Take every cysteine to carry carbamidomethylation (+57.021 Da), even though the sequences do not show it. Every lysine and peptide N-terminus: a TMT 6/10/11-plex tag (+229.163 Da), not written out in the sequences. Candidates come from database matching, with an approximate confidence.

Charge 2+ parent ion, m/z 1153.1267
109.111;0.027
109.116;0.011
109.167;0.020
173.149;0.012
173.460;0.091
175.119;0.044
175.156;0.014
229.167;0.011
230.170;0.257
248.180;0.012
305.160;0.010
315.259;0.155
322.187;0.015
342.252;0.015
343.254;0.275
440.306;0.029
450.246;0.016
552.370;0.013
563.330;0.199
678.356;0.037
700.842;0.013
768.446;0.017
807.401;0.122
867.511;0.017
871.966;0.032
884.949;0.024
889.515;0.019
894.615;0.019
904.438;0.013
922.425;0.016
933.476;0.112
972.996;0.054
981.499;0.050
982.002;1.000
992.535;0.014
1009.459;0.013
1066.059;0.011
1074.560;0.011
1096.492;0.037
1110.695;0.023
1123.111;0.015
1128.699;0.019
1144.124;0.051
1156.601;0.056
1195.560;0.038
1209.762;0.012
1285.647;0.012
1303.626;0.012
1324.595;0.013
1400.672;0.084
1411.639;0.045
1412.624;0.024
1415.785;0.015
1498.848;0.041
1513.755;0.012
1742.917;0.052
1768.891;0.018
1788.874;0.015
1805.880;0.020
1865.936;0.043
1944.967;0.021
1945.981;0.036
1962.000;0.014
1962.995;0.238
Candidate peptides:
1. LPPKSEVSSDEDIQFR, near certain
Modifications: only the fixed ones | Monoisotopic mass: 2304.2367 Da | Mass error: +0.9 ppm | Intensity explained: 83% | Cleavages seen: 15 of 15 | Source protein: Trifunctional enzyme subunit alpha, mitochondrial (HADHA, P40939) | Taxon: Homo sapiens | Residues the ladder does not order: none
Assigned peaks: 982.00 -> y_15++, 343.25 -> b_1, 230.17 -> cleaved tag, 1963.00 -> y_15, 563.33 -> y_4, 315.26 -> a_1, 807.40 -> y_6, 933.48 -> y_14++, 973.00 -> y_15-H2O++, 1742.92 -> b_12, 1144.12 -> precursor-H2O++, 1411.64 -> y_12, 175.12 -> y_1, 1865.94 -> y_14, 1498.85 -> b_10, 1195.56 -> y_10, 678.36 -> y_5, 1096.49 -> y_9, 1945.98 -> y_15-NH3, 871.97 -> b_12++, 440.31 -> b_2, 884.95 -> y_13++, 1110.70 -> b_6, 894.62 -> b_4, 1768.89 -> y_13, 768.45 -> int(PPKSE), 867.51 -> int(PPKSEV), 450.25 -> y_3, 922.43 -> y_7, 322.19 -> y_2, 992.54 -> b_14++, 1009.46 -> y_8, 1324.60 -> y_11, 552.37 -> int(PPK), 1209.76 -> b_7, 1066.06 -> b_15++, 305.16 -> y_2-NH3

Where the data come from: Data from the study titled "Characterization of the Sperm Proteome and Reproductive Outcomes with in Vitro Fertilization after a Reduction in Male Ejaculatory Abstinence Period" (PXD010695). Biological source: Homo sapiens. Conditions of this sample: material: sperm from semen; clinical group: normal. The proteins underwent trypsin digestion. Fragmentation was carried out by HCD, with Orbitrap Fusion as the instrument.